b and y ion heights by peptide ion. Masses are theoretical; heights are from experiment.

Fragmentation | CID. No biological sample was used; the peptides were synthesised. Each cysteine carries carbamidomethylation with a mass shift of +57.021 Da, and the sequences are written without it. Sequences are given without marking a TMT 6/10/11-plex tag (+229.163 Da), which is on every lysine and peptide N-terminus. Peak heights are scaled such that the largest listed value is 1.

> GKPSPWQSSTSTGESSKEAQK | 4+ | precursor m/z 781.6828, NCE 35
(322.728 m/z, 0.146) <b2++>,(376.276 m/z, 0.146) <y1>,(414.771 m/z, 0.195) <b4++>,(463.297 m/z, 0.024) <b5++>,(504.334 m/z, 0.098) <y2>,(508.287 m/z, 0.024) <y10+++>,(531.340 m/z, 0.073) <y5++>,(556.337 m/z, 0.439) <b6++>
(570.981 m/z, 0.024) <y12+++>,(575.371 m/z, 0.317) <y3>,(599.991 m/z, 0.024) <y13+++>,(618.372 m/z, 0.317) <y7++>,(620.366 m/z, 0.878) <b7++>,(644.450 m/z, 0.171) <b2>,(663.882 m/z, 0.439) <b8++>,(671.688 m/z, 0.049) <y15+++>
(682.893 m/z, 0.219) <y8++>,(704.414 m/z, 0.098) <y4>,(707.398 m/z, 0.171) <b9++>,(711.404 m/z, 0.463) <y9++>,(733.715 m/z, 0.098) <y16+++>,(741.502 m/z, 0.073) <b3>,(757.922 m/z, 0.439) <b10++>,(761.927 m/z, 0.342) <y10++>
(766.066 m/z, 0.342) <y17+++>,(801.438 m/z, 0.171) <b11++>,(805.443 m/z, 0.439) <y11++>,(807.439 m/z, 0.098) <b17+++>,(827.427 m/z, 0.049) <y19+++>,(828.534 m/z, 0.122) <b4>,(850.453 m/z, 0.219) <b18+++>,(851.962 m/z, 0.122) <b12++>
(855.967 m/z, 0.415) <y12++>,(874.132 m/z, 0.146) <b19+++>,(880.473 m/z, 0.073) <b13++>,(899.483 m/z, 0.561) <y13++>,(916.818 m/z, 0.146) <b20+++>,(925.587 m/z, 0.098) <b5>,(942.999 m/z, 1.000) <y14++>,(944.994 m/z, 0.268) <b14++>
(946.513 m/z, 0.122) <y20+++>,(1007.029 m/z, 0.439) <y15++>,(1032.026 m/z, 0.024) <b16++>,(1061.672 m/z, 0.049) <y5>,(1100.068 m/z, 0.049) <y16++>,(1111.666 m/z, 0.073) <b6>,(1148.704 m/z, 0.195) <y6>,(1235.736 m/z, 0.024) <y7>
(1239.725 m/z, 0.024) <b7>,(1240.637 m/z, 0.171) <y19++>,(1310.695 m/z, 0.024) <b19++>

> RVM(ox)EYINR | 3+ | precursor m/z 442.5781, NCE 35
(381.212 m/z, 0.010) <b4++>,(386.271 m/z, 0.020) <b1>,(402.246 m/z, 0.030) <y3>,(421.197 m/z, 1.000) <y6++>,(462.744 m/z, 0.010) <b5++>,(519.286 m/z, 0.020) <b6++>,(565.309 m/z, 0.020) <y4>,(576.308 m/z, 0.030) <b7++>

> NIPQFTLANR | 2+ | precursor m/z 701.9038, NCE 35
(344.213 m/z, 0.410) <b1>,(360.199 m/z, 0.010) <y3>,(457.297 m/z, 0.440) <b2>,(473.283 m/z, 0.040) <y4>,(554.350 m/z, 0.010) <b3>,(574.331 m/z, 0.030) <y5>,(682.409 m/z, 0.070) <b4>,(721.399 m/z, 0.030) <y6>
(829.477 m/z, 0.050) <b5>,(849.458 m/z, 0.020) <y7>,(930.525 m/z, 0.070) <b6>,(946.510 m/z, 1.000) <y8>,(1043.609 m/z, 0.050) <b7>,(1059.595 m/z, 0.120) <y9>,(1114.646 m/z, 0.050) <b8>,(1228.689 m/z, 0.060) <b9>

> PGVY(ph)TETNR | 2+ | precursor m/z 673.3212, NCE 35
(289.162 m/z, 0.080) <y2>,(327.223 m/z, 0.040) <b1>,(384.244 m/z, 0.210) <b2>,(390.210 m/z, 0.610) <y3>,(483.313 m/z, 0.370) <b3>,(519.252 m/z, 0.090) <y4>,(620.300 m/z, 0.240) <y5>,(726.343 m/z, 0.200) <b4>
(827.390 m/z, 0.130) <b5>,(863.329 m/z, 0.260) <y6>,(956.433 m/z, 1.000) <b6>,(962.398 m/z, 0.230) <y7>,(1019.419 m/z, 0.250) <y8>,(1057.480 m/z, 0.120) <b7>,(1171.523 m/z, 0.520) <b8>

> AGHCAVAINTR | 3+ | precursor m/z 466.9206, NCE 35
(175.119 m/z, 0.030) <y1>,(248.147 m/z, 0.120) <b3++>,(301.207 m/z, 0.020) <b1>,(328.163 m/z, 0.490) <b4++>,(337.203 m/z, 0.020) <y6++>,(358.229 m/z, 0.050) <b2>,(363.681 m/z, 1.000) <b5++>,(390.210 m/z, 0.120) <y3>
(413.216 m/z, 0.680) <b6++>,(448.734 m/z, 0.350) <b7++>,(452.737 m/z, 0.260) <y8++>,(495.288 m/z, 0.320) <b3>,(503.294 m/z, 0.260) <y4>,(505.276 m/z, 0.040) <b8++>,(521.267 m/z, 0.080) <y9++>,(549.777 m/z, 0.020) <y10++>
(562.298 m/z, 0.030) <b9++>,(574.331 m/z, 0.600) <y5>,(612.821 m/z, 0.020) <b10++>,(655.318 m/z, 0.010) <b4>,(673.399 m/z, 0.500) <y6>,(744.436 m/z, 0.200) <y7>,(904.467 m/z, 0.010) <y8>

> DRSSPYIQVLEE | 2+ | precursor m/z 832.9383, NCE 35
(345.197 m/z, 0.040) <b1>,(390.187 m/z, 0.010) <y3>,(468.243 m/z, 0.020) <b6++>,(501.298 m/z, 0.010) <b2>,(524.785 m/z, 0.060) <b7++>,(588.814 m/z, 0.830) <b8++>,(617.314 m/z, 0.030) <y5>,(638.348 m/z, 0.810) <b9++>
(675.362 m/z, 0.040) <b4>,(694.890 m/z, 0.660) <b10++>,(759.412 m/z, 1.000) <b11++>,(935.478 m/z, 0.060) <b6>,(990.514 m/z, 0.020) <y8>,(1048.562 m/z, 0.170) <b7>,(1176.621 m/z, 0.140) <b8>,(1275.689 m/z, 0.090) <b9>
(1320.679 m/z, 0.050) <y11>,(1388.774 m/z, 0.040) <b10>

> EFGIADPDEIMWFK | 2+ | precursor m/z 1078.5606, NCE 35
(359.213 m/z, 0.040) <b1>,(376.276 m/z, 0.040) <y1>,(506.281 m/z, 0.040) <b2>,(523.344 m/z, 0.070) <y2>,(563.303 m/z, 0.080) <b3>,(676.387 m/z, 0.110) <b4>,(709.423 m/z, 0.080) <y3>,(747.424 m/z, 0.090) <b5>
(840.464 m/z, 0.070) <y4>,(862.451 m/z, 1.000) <b6>,(953.548 m/z, 0.040) <y5>,(1082.591 m/z, 0.020) <y6>,(1197.618 m/z, 0.010) <y7>,(1203.573 m/z, 0.040) <b9>,(1294.670 m/z, 0.770) <y8>,(1316.657 m/z, 0.030) <b10>
(1409.697 m/z, 0.070) <y9>,(1447.698 m/z, 0.040) <b11>,(1480.734 m/z, 0.070) <y10>,(1593.818 m/z, 0.010) <y11>,(1633.777 m/z, 0.020) <b12>,(1650.840 m/z, 0.030) <y12>,(1780.845 m/z, 0.010) <b13>,(1797.908 m/z, 0.020) <y13>

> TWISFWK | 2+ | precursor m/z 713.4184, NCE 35
(331.218 m/z, 0.270) <b1>,(376.276 m/z, 0.350) <y1>,(455.273 m/z, 0.010) <y5++>,(517.297 m/z, 0.560) <b2>,(562.355 m/z, 0.460) <y2>,(630.381 m/z, 0.540) <b3>,(717.413 m/z, 0.090) <b4>,(796.456 m/z, 1.000) <y4>
(864.482 m/z, 0.200) <b5>,(909.540 m/z, 0.460) <y5>,(1050.561 m/z, 0.130) <b6>,(1095.619 m/z, 0.410) <y6>

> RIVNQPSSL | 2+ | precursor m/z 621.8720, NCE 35
(219.134 m/z, 0.060) <y2>,(306.166 m/z, 0.030) <y3>,(356.737 m/z, 0.110) <b4++>,(386.271 m/z, 0.130) <b1>,(403.219 m/z, 0.430) <y4>,(420.766 m/z, 0.480) <b5++>,(469.293 m/z, 0.360) <b6++>,(499.355 m/z, 0.340) <b2>
(512.809 m/z, 1.000) <b7++>,(531.277 m/z, 0.040) <y5>,(556.325 m/z, 0.640) <b8++>,(598.424 m/z, 0.310) <b3>,(645.320 m/z, 0.020) <y6>,(712.467 m/z, 0.270) <b4>,(840.525 m/z, 0.830) <b5>,(857.473 m/z, 0.020) <y8>
(1024.610 m/z, 0.080) <b7>,(1111.642 m/z, 0.020) <b8>

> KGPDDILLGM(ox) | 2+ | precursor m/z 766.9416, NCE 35
(336.159 m/z, 0.040) <y3>,(449.243 m/z, 0.020) <y4>,(486.282 m/z, 0.640) <b5++>,(542.824 m/z, 0.230) <b6++>,(562.327 m/z, 0.040) <y5>,(587.428 m/z, 0.050) <b1>,(599.366 m/z, 1.000) <b7++>,(644.450 m/z, 0.020) <b2>
(655.908 m/z, 0.750) <b8++>,(677.354 m/z, 0.030) <y6>,(684.419 m/z, 0.340) <b9++>,(856.529 m/z, 0.140) <b4>,(946.455 m/z, 0.030) <y9>,(971.556 m/z, 0.140) <b5>,(1084.640 m/z, 0.070) <b6>,(1197.724 m/z, 0.100) <b7>
(1310.808 m/z, 0.040) <b8>,(1367.830 m/z, 0.020) <b9>

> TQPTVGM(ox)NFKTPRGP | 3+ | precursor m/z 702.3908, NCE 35
(331.218 m/z, 0.083) <b1>,(426.246 m/z, 0.167) <y4>,(459.276 m/z, 0.250) <b2>,(573.335 m/z, 0.083) <y8++>,(657.377 m/z, 0.417) <b4>,(675.364 m/z, 1.000) <y10++>,(756.445 m/z, 0.083) <b5>,(789.939 m/z, 0.167) <b10++>
(823.948 m/z, 0.417) <y13++>,(840.463 m/z, 0.250) <b11++>,(884.552 m/z, 0.083) <y6>,(887.977 m/z, 0.083) <y14++>,(967.040 m/z, 0.083) <b13++>

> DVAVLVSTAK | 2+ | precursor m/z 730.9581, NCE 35
(345.197 m/z, 0.260) <b1>,(376.276 m/z, 0.210) <y1>,(444.266 m/z, 0.250) <b2>,(447.313 m/z, 0.200) <y2>,(515.303 m/z, 0.450) <b3>,(548.361 m/z, 0.210) <y3>,(614.371 m/z, 1.000) <b4>,(635.393 m/z, 0.670) <y4>
(734.461 m/z, 0.040) <y5>,(826.524 m/z, 0.440) <b6>,(847.545 m/z, 0.560) <y6>,(913.556 m/z, 0.120) <b7>,(946.613 m/z, 0.230) <y7>,(1014.603 m/z, 0.030) <b8>,(1017.651 m/z, 0.280) <y8>,(1085.640 m/z, 0.020) <b9>
(1116.719 m/z, 0.130) <y9>